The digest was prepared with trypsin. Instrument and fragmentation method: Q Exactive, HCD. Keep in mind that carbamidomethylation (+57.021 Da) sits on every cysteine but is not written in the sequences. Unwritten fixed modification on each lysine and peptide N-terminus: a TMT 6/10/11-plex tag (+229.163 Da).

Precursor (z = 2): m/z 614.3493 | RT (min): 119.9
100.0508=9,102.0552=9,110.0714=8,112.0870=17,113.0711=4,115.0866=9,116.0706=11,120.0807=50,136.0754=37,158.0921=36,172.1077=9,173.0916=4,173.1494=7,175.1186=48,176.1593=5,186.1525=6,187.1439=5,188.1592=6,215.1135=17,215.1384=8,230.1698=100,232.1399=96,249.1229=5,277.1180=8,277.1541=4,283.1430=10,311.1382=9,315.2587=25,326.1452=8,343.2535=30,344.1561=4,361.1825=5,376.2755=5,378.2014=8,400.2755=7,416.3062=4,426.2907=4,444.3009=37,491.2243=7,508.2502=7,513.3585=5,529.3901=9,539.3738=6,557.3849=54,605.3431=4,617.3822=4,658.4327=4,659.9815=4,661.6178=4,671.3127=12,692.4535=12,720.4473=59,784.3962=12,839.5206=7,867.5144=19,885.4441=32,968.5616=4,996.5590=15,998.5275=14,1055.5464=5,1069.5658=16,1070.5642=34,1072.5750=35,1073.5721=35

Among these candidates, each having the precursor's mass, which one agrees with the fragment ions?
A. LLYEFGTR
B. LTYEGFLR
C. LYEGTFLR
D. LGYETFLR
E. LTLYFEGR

E: LTLYFEGR. How many b and y ions match? 3 for A, 5 for B, 3 for C, 4 for D and 13 for E.

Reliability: secure, 99%
Interpreted peaks:
* 230.17 = intact tag
* 232.14 = y(2)
* 720.45 = b(4)
* 557.38 = b(3)
* 120.08 = F immonium
* 175.12 = y(1)
* 136.08 = Y immonium
* 444.30 = b(2)
* 158.09 = y(1)-17
* 885.44 = y(7)
* 343.25 = b(1)
* 315.26 = a(1)
* 867.51 = b(5)
* 112.09 = R-17 immonium
* 215.11 = y(2)-17
* 996.56 = b(6)
* 784.40 = y(6)
* 671.31 = y(5)
* 692.45 = a(4)
* 283.14 = int YF-28
* 529.39 = a(3)
* 102.06 = E immonium
* 311.14 = int YF
* 277.12 = int FE
* 215.14 = int TL
* 378.20 = int TLY
* 508.25 = y(4)
* 839.52 = a(5)
* 491.22 = y(4)-17
* 539.37 = b(3)-18
* 187.14 = int TL-28
* 249.12 = int FE-28
* 361.18 = y(3)
* 416.31 = a(2)
* 344.16 = y(3)-17
* 605.34 = precursor-18^2
* 968.56 = a(6)
* 426.29 = b(2)-18
* 277.15 = int LY